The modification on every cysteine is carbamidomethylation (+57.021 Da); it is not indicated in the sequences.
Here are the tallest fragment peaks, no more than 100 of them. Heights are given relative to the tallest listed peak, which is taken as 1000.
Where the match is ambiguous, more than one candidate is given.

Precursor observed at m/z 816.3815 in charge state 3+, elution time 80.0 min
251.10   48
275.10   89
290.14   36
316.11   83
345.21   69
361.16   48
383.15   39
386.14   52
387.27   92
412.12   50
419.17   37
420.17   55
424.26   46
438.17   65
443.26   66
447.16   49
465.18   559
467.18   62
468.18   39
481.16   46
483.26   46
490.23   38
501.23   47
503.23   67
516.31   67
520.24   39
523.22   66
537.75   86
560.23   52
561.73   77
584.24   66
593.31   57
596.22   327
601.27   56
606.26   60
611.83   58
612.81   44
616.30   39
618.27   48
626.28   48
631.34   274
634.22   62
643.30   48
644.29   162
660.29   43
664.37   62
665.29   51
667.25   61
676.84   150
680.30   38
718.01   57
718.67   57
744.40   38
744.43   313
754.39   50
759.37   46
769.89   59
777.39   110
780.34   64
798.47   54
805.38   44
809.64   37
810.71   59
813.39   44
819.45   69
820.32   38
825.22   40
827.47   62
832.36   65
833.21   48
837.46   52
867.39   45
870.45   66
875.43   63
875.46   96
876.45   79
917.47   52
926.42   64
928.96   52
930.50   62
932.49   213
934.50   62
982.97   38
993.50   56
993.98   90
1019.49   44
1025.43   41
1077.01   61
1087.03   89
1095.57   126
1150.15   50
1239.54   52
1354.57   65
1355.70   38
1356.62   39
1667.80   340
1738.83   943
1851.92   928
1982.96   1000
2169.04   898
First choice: DYWMIADEAKEYGMIDEVLR
Match probability: 0.99
Other candidates: none found
Modifications: none
Chemical formula: C109H163N25O35S2
Mass error: +1.7 ppm
Explained intensity: 57%
Cleavages seen: 12 of 19
Source protein: ATP-dependent Clp protease proteolytic subunit (clpP, A0A1M6RHV8)
Protein positions: 203-222
Protein's organism: Flavobacterium johnsoniae
Neutral mass: 2446.123 Da
Ions assigned: 251.10 = a2, 387.27 = y3, 465.18 = b3, 516.31 = y4, 596.22 = b4, 631.34 = y5, 676.84 = y11(2+), 744.43 = y6, 780.34 = b6, 875.46 = y7, 932.49 = y8, 982.97 = y17-18(2+), 1667.80 = y14, 1738.83 = y15, 1851.92 = y16, 1982.96 = y17, 2169.04 = y18

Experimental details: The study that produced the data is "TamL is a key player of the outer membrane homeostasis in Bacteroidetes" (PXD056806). The sample originates from Flavobacterium johnsoniae. Recorded for this sample: medium: CYE medium. Protease for the digest: trypsin. MS instrument: timsTOF Pro.